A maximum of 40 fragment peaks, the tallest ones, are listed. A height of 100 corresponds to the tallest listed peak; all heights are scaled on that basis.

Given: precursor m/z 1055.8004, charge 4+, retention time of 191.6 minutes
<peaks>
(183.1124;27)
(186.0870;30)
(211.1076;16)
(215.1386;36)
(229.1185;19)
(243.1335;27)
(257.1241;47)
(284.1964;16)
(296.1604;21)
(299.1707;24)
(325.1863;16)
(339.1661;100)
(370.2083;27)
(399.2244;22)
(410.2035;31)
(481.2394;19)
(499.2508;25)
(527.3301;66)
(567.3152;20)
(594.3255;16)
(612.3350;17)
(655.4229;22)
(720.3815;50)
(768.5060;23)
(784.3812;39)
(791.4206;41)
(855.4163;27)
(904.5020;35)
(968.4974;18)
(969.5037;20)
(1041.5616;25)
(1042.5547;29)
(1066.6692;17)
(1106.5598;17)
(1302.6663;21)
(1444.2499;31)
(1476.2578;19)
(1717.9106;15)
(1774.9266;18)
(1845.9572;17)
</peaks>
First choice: ELAGQLIGLLDFPEGTVTKTEVAGPGFINFHLAPAFFM[+15.9949]R [60%]
Ion assignments:
784.3812: y6
855.4163: y7
968.4974: y8
243.1335: b2
499.2508: b5
612.3350: b6
720.3815: y6-64
791.4206: y7-64
904.5020: y8-64
1041.5616: y9-64
1302.6663: y11-64
296.1604: b3-18
481.2394: b5-18
594.3255: b6-18
1476.2578: b29-17^2
215.1386: a2
257.1241: internal AGQ
284.1964: internal LIG
299.1707: internal GQL
325.1863: internal VAGP
370.2083: internal LAGQ
399.2244: internal GLLD
969.5037: y8 isotope

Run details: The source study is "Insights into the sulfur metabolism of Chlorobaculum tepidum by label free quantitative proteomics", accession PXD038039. In terms of species, the sample is from Chlorobaculum tepidum TLS. Conditions of this sample: material: whole cell lysate; time: 40 hours post incubation. Enzyme: trypsin. Fragmented using HCD.